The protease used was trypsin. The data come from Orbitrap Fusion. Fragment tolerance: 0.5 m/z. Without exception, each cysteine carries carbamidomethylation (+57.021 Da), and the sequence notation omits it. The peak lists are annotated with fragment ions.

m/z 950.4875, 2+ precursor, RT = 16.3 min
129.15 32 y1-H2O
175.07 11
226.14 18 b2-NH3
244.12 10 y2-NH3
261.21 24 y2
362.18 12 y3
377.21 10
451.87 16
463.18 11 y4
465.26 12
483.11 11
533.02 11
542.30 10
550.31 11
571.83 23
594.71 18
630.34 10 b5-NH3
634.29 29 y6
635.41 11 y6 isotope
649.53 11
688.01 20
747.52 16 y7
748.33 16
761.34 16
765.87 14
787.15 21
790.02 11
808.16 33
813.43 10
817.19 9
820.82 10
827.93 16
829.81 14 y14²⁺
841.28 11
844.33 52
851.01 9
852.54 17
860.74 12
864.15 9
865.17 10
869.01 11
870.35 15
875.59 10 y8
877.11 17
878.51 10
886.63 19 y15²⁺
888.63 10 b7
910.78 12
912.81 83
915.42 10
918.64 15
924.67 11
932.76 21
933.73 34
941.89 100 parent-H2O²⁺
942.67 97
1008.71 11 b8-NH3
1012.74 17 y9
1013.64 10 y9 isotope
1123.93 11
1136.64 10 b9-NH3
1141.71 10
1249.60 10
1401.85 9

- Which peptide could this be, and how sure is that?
  QNKEFLQHQLGNTTNK
Estimated probability: 0.99